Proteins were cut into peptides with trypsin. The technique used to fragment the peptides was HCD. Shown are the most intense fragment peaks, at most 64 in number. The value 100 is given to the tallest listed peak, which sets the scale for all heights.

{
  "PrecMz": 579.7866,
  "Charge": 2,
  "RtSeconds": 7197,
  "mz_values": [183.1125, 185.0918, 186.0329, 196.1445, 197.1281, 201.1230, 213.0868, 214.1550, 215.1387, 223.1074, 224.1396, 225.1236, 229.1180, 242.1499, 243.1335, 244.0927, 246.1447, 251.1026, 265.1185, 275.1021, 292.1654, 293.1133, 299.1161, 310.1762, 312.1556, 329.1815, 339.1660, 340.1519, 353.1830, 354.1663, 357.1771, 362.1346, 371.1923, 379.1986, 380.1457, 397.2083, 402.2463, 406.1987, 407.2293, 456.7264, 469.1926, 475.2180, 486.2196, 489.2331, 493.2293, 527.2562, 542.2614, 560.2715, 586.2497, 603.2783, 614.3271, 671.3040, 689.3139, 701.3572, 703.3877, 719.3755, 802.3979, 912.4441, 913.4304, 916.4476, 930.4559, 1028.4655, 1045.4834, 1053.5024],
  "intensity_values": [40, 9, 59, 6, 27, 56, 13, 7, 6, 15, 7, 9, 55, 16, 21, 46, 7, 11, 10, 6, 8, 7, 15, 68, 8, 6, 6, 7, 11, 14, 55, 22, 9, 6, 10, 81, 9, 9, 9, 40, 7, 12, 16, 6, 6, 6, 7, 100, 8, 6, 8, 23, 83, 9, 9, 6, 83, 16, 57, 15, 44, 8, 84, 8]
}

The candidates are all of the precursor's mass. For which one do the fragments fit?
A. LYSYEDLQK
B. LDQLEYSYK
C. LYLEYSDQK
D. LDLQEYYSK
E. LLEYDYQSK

B, namely LDQLEYSYK. Ion matches (b and y): 2 for A, 9 for B, 1 for C, 6 for D and 1 for E.

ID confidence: 0.99
Fragment assignments: [(201.1230, "a2"), (214.1550, "internal-QL-CO"), (215.1387, "internal-LE-CO"), (223.1074, "internal-YS-CO"), (225.1236, "internal-LE-H2O"), (229.1180, "b2"), (242.1499, "internal-QL"), (243.1335, "internal-LE"), (244.0927, "internal-DQ"), (251.1026, "internal-YS"), (265.1185, "internal-EY-CO"), (275.1021, "internal-EY-H2O"), (292.1654, "y2-H2O"), (293.1133, "internal-EY"), (310.1762, "y2"), (329.1815, "a3"), (339.1660, "b3-H2O"), (340.1519, "b3-NH3"), (353.1830, "internal-QLE-H2O"), (357.1771, "b3"), (362.1346, "internal-EYS-H2O"), (371.1923, "internal-QLE"), (379.1986, "y3-H2O"), (380.1457, "internal-EYS"), (397.2083, "y3"), (406.1987, "internal-LEY"), (456.7264, "y7-H2O^2"), (486.2196, "internal-DQLE"), (493.2293, "internal-LEYS"), (542.2614, "y4-H2O"), (560.2715, "y4"), (671.3040, "y5-H2O"), (689.3139, "y5"), (802.3979, "y6"), (912.4441, "y7-H2O"), (913.4304, "y7-NH3"), (930.4559, "y7"), (1028.4655, "y8-NH3"), (1045.4834, "y8")]